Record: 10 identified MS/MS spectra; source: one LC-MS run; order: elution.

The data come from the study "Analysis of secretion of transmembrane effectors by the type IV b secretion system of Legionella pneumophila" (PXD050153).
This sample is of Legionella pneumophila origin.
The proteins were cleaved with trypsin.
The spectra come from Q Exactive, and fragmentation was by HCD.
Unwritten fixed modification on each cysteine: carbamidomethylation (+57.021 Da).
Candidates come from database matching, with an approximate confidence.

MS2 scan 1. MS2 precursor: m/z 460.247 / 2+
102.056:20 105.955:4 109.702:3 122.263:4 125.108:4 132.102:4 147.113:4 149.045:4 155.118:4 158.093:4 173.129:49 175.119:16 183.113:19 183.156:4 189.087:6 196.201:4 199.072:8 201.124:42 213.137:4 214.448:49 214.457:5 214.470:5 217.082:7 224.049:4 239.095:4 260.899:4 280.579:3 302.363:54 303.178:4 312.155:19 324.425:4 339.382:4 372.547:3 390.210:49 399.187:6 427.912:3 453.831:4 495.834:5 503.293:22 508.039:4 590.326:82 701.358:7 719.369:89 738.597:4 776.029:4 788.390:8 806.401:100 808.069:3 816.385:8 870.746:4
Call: LSESLSQR
Posterior probability: 99%
Labelled peaks:
- y1 +R, 175.119
- y2 +Q, 303.178
- y3 +S, 390.210
- y4 +L, 503.293
- y5 +S, 590.326
- y6 +E, 719.369
- y7 +S, 806.401
- b2 +LS, 201.124
- y1-NH3, 158.093
- y6-H2O, 701.358
- y7-H2O, 788.390
- b2-H2O, 183.113
- b3-H2O, 312.155
- b4-H2O, 399.187
- a2, 173.129
- internal SE-CO, 189.087
- internal SE-H2O, 199.072
- internal SE, 217.082
- Imm-E, 102.056

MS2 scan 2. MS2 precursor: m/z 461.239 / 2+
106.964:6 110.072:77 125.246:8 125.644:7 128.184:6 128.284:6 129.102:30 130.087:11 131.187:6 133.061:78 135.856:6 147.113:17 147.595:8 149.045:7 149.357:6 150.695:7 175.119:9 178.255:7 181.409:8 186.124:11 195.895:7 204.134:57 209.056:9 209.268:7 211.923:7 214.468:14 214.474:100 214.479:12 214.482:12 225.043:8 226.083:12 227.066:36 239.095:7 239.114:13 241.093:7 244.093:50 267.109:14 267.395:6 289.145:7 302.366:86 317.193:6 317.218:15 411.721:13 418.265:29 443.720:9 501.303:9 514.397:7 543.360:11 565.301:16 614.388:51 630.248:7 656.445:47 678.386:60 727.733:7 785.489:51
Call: DQLM(ox)TLGK
Posterior probability: 99%
Labelled peaks:
- y1 +K, 147.113
- y2 +G, 204.134
- y3 +L, 317.218
- y4 +T, 418.265
- y5 +M(ox), 565.301
- y6 +L, 678.386
- b2 +DQ, 244.093
- y1-H2O, 129.102
- y1-NH3, 130.087
- y2-H2O, 186.124
- y5-CH4SO, 501.303
- y6-CH4SO, 614.388
- b2-H2O, 226.083
- b2-NH3, 227.066

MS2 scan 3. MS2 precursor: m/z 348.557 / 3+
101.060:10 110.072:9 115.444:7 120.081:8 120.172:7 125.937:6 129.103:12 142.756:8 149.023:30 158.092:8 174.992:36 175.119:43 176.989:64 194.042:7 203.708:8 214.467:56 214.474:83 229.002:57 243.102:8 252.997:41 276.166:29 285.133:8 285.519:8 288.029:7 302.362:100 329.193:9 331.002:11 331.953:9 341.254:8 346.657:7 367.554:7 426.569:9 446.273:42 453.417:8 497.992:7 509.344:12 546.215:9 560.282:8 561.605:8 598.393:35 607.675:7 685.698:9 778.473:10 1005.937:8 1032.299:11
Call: KLVVSAVATR
Posterior probability: 90%
Labelled peaks:
- y1 +R, 175.119
- y2 +T, 276.166
- y4 +VA, 446.273
- b3 +KLV, 341.254
- b6 +VSA, 598.393
- y1-NH3, 158.092
- y3-H2O, 329.193
- b5-H2O, 509.344

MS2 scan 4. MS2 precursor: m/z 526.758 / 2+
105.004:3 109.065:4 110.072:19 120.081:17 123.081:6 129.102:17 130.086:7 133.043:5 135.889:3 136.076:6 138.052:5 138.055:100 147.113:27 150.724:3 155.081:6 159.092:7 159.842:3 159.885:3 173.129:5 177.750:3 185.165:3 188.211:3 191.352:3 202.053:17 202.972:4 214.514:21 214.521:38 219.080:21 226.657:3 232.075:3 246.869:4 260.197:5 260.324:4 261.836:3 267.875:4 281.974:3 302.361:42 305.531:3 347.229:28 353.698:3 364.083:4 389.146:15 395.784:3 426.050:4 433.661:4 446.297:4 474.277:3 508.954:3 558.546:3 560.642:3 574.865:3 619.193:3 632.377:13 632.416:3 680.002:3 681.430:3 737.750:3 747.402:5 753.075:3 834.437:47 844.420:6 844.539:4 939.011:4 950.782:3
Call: AM(ox)SDWVSIK
Posterior probability: 99%
Labelled peaks:
- y1 +K, 147.113
- y2 +I, 260.197
- y3 +S, 347.229
- y4 +V, 446.297
- y5 +W, 632.377
- y6 +D, 747.402
- y7 +S, 834.437
- b2 +AM(ox), 219.080
- y1-H2O, 129.102
- y1-NH3, 130.086
- b2-CH4SO, 155.081
- internal SDW, 389.146
- Imm-W, 159.092

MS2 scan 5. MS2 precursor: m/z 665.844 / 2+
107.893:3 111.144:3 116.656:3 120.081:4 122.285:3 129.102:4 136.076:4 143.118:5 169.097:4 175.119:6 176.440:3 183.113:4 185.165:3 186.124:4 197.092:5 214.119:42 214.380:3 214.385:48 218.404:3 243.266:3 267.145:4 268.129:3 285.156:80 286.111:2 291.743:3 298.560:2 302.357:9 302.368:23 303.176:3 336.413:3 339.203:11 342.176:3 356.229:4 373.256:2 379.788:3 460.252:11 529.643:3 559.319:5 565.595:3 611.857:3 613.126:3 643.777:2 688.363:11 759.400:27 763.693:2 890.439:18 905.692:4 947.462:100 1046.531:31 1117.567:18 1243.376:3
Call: VNAVGMAEVGVER
Posterior probability: 99%
Labelled peaks:
- y1 +R, 175.119
- y4 +GVE, 460.252
- y5 +V, 559.319
- y6 +E, 688.363
- y7 +A, 759.400
- y8 +M, 890.439
- y9 +G, 947.462
- y10 +V, 1046.531
- y11 +A, 1117.567
- b2 +VN, 214.119
- b3 +A, 285.156
- b2-NH3, 197.092
- b3-H2O, 267.145
- b3-NH3, 268.129
- a2, 186.124
- internal NAVG, 342.176

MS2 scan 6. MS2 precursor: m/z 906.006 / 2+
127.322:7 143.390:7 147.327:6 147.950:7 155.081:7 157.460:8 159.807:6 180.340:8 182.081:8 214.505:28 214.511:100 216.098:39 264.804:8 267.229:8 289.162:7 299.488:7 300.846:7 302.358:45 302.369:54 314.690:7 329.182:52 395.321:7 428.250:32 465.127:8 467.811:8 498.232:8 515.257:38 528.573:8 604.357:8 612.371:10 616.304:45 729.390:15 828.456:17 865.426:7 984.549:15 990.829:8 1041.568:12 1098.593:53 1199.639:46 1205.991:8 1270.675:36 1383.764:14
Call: TNIVLATGGGVVITPENR
Posterior probability: 99%
Labelled peaks:
- y2 +NR, 289.162
- y4 +PE, 515.257
- y5 +T, 616.304
- y6 +I, 729.390
- y7 +V, 828.456
- y9 +GV, 984.549
- y10 +G, 1041.568
- y11 +G, 1098.593
- y12 +T, 1199.639
- y13 +A, 1270.675
- y14 +L, 1383.764
- b2 +TN, 216.098
- b3 +I, 329.182
- b4 +V, 428.250
- b6 +LA, 612.371
- y4-NH3, 498.232

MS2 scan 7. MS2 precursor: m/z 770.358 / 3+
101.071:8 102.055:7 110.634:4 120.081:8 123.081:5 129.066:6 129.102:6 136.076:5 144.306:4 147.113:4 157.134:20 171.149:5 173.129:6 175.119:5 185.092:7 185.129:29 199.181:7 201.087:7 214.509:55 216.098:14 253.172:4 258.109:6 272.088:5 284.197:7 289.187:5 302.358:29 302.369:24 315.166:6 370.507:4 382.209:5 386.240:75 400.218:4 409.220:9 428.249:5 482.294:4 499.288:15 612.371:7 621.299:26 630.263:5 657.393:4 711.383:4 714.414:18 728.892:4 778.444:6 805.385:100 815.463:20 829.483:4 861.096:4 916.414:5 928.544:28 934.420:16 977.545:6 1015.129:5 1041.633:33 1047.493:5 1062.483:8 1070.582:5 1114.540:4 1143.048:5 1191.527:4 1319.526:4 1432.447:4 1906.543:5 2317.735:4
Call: ALVAYDEDGLAEGAEPSPDSFR
Posterior probability: 90%
Labelled peaks:
- y1 +R, 175.119
- y3 +SF, 409.220
- y5 +PD, 621.299
- y7 +PS, 805.385
- y10 +GAE, 1062.483
- y11 +E, 1191.527
- b2 +AL, 185.129
- b3 +V, 284.197
- b9, 934.420
- b10 +L, 1047.493
- b9-H2O, 916.414
- a2, 157.134
- internal AEG, 258.109
- Imm-E, 102.055
- Imm-F, 120.081
- Imm-Y, 136.076
Apparently also in the isolation window: ALSQVILTGSAIPAAK/2 at m/z 770.46, with y1 147.113, y3 289.187, y4 386.240, b4 400.218, b5 499.288, b6 612.371, y7 657.393, y8 714.414, y9 815.463, y10 928.544, y11 1041.633

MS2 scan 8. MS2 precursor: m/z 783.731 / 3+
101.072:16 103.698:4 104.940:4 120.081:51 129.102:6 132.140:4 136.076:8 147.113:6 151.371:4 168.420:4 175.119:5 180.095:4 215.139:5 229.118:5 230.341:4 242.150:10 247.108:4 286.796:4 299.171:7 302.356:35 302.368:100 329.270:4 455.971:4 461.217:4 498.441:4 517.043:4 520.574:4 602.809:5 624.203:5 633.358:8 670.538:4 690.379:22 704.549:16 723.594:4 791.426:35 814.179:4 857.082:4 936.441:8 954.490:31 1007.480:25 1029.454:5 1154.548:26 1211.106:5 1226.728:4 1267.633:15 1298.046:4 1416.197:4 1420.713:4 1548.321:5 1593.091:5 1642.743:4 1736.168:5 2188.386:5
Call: VELNHDDIAFLQYTGGTTGVAK
Posterior probability: 90%
Labelled peaks:
- y1 +K, 147.113
- y7, 633.358
- y8 +G, 690.379
- y9 +T, 791.426
- y10 +Y, 954.490
- b2 +VE, 229.118
- b8, 936.441
- b9 +A, 1007.480
- b10 +F, 1154.548
- b11 +L, 1267.633
- y1-H2O, 129.102
- internal LQ, 242.150
- Imm-Q, 101.072
- Imm-F, 120.081
- Imm-Y, 136.076

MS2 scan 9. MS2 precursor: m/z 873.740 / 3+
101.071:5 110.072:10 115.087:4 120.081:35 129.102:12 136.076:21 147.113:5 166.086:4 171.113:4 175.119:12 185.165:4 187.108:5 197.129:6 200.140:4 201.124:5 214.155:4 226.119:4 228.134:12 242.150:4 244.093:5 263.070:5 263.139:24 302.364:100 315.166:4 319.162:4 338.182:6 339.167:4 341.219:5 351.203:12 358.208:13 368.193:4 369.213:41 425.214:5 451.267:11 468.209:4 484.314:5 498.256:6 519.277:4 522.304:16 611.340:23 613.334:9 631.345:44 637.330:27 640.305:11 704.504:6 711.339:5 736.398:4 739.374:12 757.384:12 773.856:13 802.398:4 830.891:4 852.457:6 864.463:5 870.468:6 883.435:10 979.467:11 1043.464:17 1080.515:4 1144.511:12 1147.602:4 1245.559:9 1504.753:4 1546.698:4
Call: AGSGLGSGAVIIM(ox)DETTCM(ox)VDALYR
Posterior probability: 99%
Labelled peaks:
- y1 +R, 175.119
- y2 +Y, 338.182
- y3 +L, 451.267
- y4 +A, 522.304
- y5 +D, 637.330
- y6 +V, 736.398
- y7 +M(ox), 883.435
- y8 +C, 1043.464
- y9 +T, 1144.511
- y10 +T, 1245.559
- b10, 757.384
- b11 +I, 870.468
- y8-CH4SO, 979.467
- y9-CH4SO, 1080.515
- b5-H2O, 368.193
- b6-H2O, 425.214
- b9-H2O, 640.305
- b10-H2O, 739.374
- b11-H2O, 852.457
- a2, 101.071
- internal GLG, 228.134
- internal GSGL, 315.166
- internal GAVI, 341.219
- Imm-Y, 136.076

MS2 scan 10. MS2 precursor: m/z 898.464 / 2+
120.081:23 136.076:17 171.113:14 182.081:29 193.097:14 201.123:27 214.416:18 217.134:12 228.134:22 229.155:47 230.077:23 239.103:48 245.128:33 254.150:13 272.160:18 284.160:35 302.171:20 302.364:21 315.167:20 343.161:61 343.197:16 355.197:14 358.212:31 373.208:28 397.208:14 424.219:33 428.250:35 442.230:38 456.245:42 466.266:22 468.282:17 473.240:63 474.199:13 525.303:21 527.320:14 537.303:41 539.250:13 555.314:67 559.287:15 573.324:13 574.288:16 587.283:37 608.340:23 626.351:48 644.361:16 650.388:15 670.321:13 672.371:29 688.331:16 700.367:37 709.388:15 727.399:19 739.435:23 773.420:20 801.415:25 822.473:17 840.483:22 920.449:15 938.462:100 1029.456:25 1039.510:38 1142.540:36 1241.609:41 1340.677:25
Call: DLGGLVVIDFIDMSSSK
Posterior probability: 90%
Labelled peaks:
- y5, 539.250
- y9, 1029.456
- y10 +I, 1142.540
- y11 +V, 1241.609
- y12 +V, 1340.677
- b4, 343.161
- b5 +L, 456.245
- b6 +V, 555.314
- b6-H2O, 537.303
- a2, 201.123
- a4, 315.167
- a5, 428.250
- a6, 527.320
- internal LGG, 228.134
- Imm-F, 120.081